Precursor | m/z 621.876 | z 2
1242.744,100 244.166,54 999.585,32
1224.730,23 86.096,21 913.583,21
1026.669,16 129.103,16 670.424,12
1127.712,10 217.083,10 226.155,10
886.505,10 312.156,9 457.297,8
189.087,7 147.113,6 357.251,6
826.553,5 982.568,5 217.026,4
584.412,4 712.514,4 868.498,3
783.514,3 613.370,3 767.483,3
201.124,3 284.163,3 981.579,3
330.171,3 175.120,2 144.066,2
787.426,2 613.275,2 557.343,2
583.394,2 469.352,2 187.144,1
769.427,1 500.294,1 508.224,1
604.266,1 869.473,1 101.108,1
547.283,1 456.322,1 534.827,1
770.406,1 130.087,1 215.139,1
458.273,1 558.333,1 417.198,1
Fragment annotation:
147.113	y1
244.166	y2
357.251	y3
456.322	y4
584.412	y5
712.514	y6
826.553	y7
913.583	y8
457.297	y8^2
1026.669	y9
1127.712	y10
217.083	b2
330.171	b3
417.198	b4
787.426	b7
886.505	b8
999.585	b9
500.294	b9^2
129.103	y1-18
130.087	y1-17
226.155	y2-18
312.156	b3-18
769.427	b7-18
770.406	b7-17
868.498	b8-18
869.473	b8-17
981.579	b9-18
982.568	b9-17
189.087	a2
613.370	precursor-17^2
1242.744	precursor
187.144	TI-28 internal
201.124	IS internal
215.139	TI internal
458.273	SNKK internal
469.352	KKVL internal
86.096	imm. L/I
101.108	imm. K
Best candidate: DTISNKKVLPK
Match probability: 99%
Modifications: none; Explained intensity: 86%; Backbone bonds with an ion: 10 of 10; Protein match: E3 ubiquitin-protein ligase DTX3L (DTX3L, Q8TDB6); Position in protein: 566-576; Species: Homo sapiens; Observed mass: 1241.737 Da; Order not fixed by the main ion series: none

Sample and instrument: Sample species: Homo sapiens. The experiment did not involve protease digestion of the sample. Run on orbitrap.